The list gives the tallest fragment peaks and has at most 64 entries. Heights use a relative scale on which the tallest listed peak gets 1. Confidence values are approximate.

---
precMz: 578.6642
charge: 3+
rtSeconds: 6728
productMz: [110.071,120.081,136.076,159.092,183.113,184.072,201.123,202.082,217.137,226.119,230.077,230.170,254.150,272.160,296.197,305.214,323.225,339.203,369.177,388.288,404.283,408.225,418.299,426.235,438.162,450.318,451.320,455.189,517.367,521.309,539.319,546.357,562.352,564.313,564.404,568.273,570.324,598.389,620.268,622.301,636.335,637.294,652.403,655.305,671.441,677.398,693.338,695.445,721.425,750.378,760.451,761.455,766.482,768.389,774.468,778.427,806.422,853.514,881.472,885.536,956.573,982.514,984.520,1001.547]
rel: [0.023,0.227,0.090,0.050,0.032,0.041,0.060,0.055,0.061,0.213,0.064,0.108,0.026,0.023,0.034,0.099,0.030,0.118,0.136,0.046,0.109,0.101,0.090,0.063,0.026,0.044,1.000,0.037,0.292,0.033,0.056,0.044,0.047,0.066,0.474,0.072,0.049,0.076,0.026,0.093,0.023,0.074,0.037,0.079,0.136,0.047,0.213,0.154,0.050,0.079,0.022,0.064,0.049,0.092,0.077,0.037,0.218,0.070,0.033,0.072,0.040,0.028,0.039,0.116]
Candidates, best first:
* NDPQLSLISAMIK[+304.2071] (0.99)
Modified residues: a TMTpro tag on K13
Elemental formula: C70[13C]7H133N17[15N]2O23S
Monoisotopic mass: 1732.9718 Da
Error: -0.6 ppm
Explained intensity: 45%
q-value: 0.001
Source protein: Signal transducing adapter molecule 1 (Stam, P70297)
Taxon: Mus musculus
Precursor neutral mass: 1732.971 Da
Assigned peaks: 202.082 = a2, 230.077 = b2, 254.150 = ISA-H2O internal, 272.160 = ISA internal, 305.214 = cleaved tag, 339.203 = PQL internal, 426.235 = PQLS internal, 438.162 = b4-NH3, 451.320 = y1, 455.189 = b4, 539.319 = PQLSL internal, 564.404 = y2, 568.273 = b5, 637.294 = b6-H2O, 652.403 = PQLSLI internal, 655.305 = b6, 695.445 = y3, 750.378 = b7-H2O, 766.482 = y4, 768.389 = b7, 853.514 = y5, 881.472 = b8

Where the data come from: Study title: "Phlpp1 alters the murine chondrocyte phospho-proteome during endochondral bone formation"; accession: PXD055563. The sample was sourced from Mus musculus. Conditions of this sample: material: chondrocytes; extract: total protein (unenriched); fraction: 08. The protease here was trypsin. For these measurements the instrument was Orbitrap Fusion Lumos.